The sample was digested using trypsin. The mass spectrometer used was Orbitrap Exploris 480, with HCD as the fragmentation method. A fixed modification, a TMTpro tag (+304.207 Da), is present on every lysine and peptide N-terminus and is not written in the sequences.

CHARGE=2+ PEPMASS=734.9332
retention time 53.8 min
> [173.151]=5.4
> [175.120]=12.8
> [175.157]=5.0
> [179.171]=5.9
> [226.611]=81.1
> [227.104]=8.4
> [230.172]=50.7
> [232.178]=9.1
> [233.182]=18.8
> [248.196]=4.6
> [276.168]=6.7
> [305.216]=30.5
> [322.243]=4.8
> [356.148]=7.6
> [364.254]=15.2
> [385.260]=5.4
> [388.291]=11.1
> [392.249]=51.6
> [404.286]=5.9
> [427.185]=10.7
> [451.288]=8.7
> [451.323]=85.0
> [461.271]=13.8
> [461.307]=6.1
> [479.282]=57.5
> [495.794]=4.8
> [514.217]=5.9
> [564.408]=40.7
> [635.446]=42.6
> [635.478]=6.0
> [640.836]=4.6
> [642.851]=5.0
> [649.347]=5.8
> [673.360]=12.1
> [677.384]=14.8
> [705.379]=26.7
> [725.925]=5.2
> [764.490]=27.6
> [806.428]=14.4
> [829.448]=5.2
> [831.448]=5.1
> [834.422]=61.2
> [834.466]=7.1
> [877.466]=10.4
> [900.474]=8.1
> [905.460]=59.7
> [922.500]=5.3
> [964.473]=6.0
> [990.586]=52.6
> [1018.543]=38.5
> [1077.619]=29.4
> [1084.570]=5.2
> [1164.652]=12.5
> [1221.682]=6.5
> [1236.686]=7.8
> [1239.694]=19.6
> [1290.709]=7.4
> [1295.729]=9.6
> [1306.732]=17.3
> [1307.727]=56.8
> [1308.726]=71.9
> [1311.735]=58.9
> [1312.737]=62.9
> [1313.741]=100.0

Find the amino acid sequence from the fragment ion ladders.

For the precursor at m/z 734.9332 in charge state 2+, the neutral mass is 1467.852 Da.

Series: y; read from: C-terminus; start: water plus a proton (19.018):
y1 451.323: +432.305 = K(+304.21)
y2 564.408: +113.085 = L/I
y3 635.446: +71.038 = A
y4 764.490: +129.044 = E
y6 990.586: +226.096 = tentatively E + P, order unknown
y7 1077.619: +87.033 = S
What is left from the last y ion to MH+: 391.24 = S with the terminal +304.21

We read the b series from the N-terminus, starting from a proton (1.007):
b1 392.249: +391.242 = S with the terminal +304.21
b2 479.282: +87.033 = S
b4 705.379: +226.097 = tentatively E + P, order unknown
b5 834.422: +129.043 = E
b6 905.460: +71.038 = A
b7 1018.543: +113.083 = L/I
From the last b ion to the whole peptide (MH+, less water): 432.31 = K(+304.21)

Combined: SS<226.097>EALK. These steps give only the mass of each gap. I and L are not distinguished.

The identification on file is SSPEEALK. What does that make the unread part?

Gap 226.097 -> PE (226.095)
Peptide mass: 1467.843 Da (calculated).

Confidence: very high
Labelled peaks: y1 = 451.32, b5 = 834.42, b6 = 905.46, b2 = 479.28, y6 = 990.59, b1 = 392.25, y3 = 635.45, y2 = 564.41, b7 = 1018.54, tag ion = 305.22, y7 = 1077.62, y4 = 764.49, b4 = 705.38, a1 = 364.25, a4 = 677.38, a5 = 806.43, b2-H2O = 461.27, internal-PEEA = 427.19, a6 = 877.47, a2 = 451.29, internal-PE = 227.10, internal-PEE = 356.15, p-H2O++ = 725.93, y6++ = 495.79